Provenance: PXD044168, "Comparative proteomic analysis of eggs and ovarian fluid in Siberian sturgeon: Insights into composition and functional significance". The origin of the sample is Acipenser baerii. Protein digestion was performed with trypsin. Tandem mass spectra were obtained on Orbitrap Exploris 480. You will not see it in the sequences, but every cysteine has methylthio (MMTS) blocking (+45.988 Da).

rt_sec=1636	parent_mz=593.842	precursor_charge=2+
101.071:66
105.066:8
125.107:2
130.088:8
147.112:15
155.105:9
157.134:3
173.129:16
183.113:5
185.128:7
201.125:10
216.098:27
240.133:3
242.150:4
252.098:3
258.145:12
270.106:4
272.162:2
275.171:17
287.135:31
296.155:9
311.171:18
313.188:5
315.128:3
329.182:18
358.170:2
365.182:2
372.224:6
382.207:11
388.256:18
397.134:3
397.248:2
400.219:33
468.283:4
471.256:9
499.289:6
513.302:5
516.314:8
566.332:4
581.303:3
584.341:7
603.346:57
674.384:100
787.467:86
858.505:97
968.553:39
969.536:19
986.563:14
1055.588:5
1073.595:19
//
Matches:
1) LSQALASQLQK, very strong, 99%
Theoretical neutral mass: 1185.6717 Da | Observed mass: 1185.669 Da
Labelled peaks: 147.112 y1 | 275.171 y2 | 388.256 y3 | 516.314 y4 | 603.346 y5 | 674.384 y6 | 787.467 y7 | 858.505 y8 | 986.563 y9 | 1073.595 y10 | 201.125 b2 | 329.182 b3 | 400.219 b4 | 513.302 b5 | 584.341 b6 | 130.088 y1-NH3 | 258.145 y2-NH3 | 499.289 y4-NH3 | 968.553 y9-H2O | 969.536 y9-NH3 | 1055.588 y10-H2O | 183.113 b2-H2O | 311.171 b3-H2O | 382.207 b4-H2O | 566.332 b6-H2O | 173.129 a2 | 372.224 a4 | 157.134 AL-CO internal | 185.128 AL internal | 216.098 SQ internal | 242.150 QL internal | 272.162 LAS internal | 287.135 SQA internal | 313.188 QAL internal | 101.071 imm. Q